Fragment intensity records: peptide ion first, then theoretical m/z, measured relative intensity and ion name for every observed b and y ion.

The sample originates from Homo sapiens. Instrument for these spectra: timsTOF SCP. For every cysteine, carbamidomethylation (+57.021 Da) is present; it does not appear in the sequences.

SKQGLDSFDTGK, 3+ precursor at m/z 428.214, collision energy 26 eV
204.134:290 <y2>
305.182:399 <y3>
315.166:696 <b6++>
344.193:282 <b3>
385.172:208 <y7++>
401.214:325 <b4>
420.209:999 <y4>
514.298:201 <b5>
540.254:205 <b10++>
567.277:816 <y5>
629.325:222 <b6>
654.309:738 <y6>
716.357:102 <b7>
769.336:325 <y7>

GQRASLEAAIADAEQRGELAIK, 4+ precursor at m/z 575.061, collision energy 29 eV
260.197:235 <y2>
307.174:308 <b6++>
331.234:217 <y3>
342.188:270 <b3>
407.214:386 <b8++>
413.226:245 <b4>
442.733:298 <b9++>
444.318:225 <y4>
457.775:242 <y8++>
499.275:235 <b10++>
500.258:257 <b5>
522.296:240 <y9++>
557.814:207 <y10++>
573.361:184 <y5>
613.342:202 <b6>
615.328:177 <y11++>
630.382:169 <y6>
650.846:999 <y12++>
707.388:401 <y13++>
742.384:192 <b7>
742.907:636 <y14++>
778.426:315 <y15++>
813.421:295 <b8>
834.427:343 <b16++>
842.947:298 <y16++>
884.458:242 <b9>
1229.648:232 <y11>

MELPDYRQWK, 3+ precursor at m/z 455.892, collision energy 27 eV
261.090:370 <b2>
390.711:355 <y5++>
448.225:214 <y6++>
471.227:450 <b4>
496.751:999 <y7++>
553.293:301 <y8++>
617.352:240 <y4>
780.415:229 <y5>
895.442:187 <y6>
992.495:286 <y7>

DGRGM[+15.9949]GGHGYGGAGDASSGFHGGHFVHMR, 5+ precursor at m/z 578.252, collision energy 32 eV
413.711:822 <y6++>
421.172:822 <b9++>
443.218:999 <y3>
502.704:673 <b10++>
539.262:800 <y9++>
542.287:496 <y4>
559.725:645 <b12++>
595.244:220 <b13++>
612.796:652 <y10++>
623.755:872 <b14++>
641.307:744 <y11++>
681.268:142 <b15++>
684.823:496 <y12++>
689.355:751 <y5>
716.787:602 <b16++>
728.339:694 <y13++>
760.303:156 <b17++>
784.315:617 <b8>
826.414:595 <y6>
841.337:617 <b9>
849.881:524 <y16++>
883.436:64 <y7>
885.400:184 <y17++>
940.457:241 <y8>

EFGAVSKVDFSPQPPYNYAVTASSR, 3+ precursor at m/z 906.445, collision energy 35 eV
405.177:593 <b4>
504.245:192 <b5>
584.288:576 <b11++>
620.336:457 <y6>
663.328:999 <y12++>
719.372:378 <b7>
745.370:451 <b14++>
775.884:435 <y14++>
818.441:440 <b8>
819.400:751 <y15++>
854.437:135 <y8>
968.480:418 <y9>
1080.536:412 <b10>
1167.568:186 <b11>
1192.598:423 <y22++>
1392.679:356 <b13>

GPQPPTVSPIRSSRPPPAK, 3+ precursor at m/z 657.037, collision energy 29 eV
283.140:680 <b3>
380.193:770 <b4>
509.308:409 <y5>
677.362:253 <b7>
795.460:777 <y15++>
843.986:999 <y16++>
908.015:349 <y17++>
1130.632:54 <b11>

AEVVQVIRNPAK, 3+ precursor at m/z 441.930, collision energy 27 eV
201.087:575 <b2>
315.203:554 <y3>
429.246:618 <y4>
463.283:848 <y8++>
505.293:783 <b9++>
512.817:431 <y9++>
562.351:704 <y10++>
585.347:481 <y5>
626.872:661 <y11++>
698.431:999 <y6>
797.499:712 <y7>
925.558:611 <y8>
1009.579:251 <b9>
1024.626:129 <y9>

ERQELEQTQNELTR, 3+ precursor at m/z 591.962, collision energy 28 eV
389.251:621 <y3>
393.193:999 <b6++>
457.222:851 <b7++>
543.252:784 <b4>
632.336:466 <y5>
656.336:444 <b5>
760.395:666 <y6>
785.379:947 <b6>
861.442:148 <y7>
913.437:481 <b7>
1014.485:577 <b8>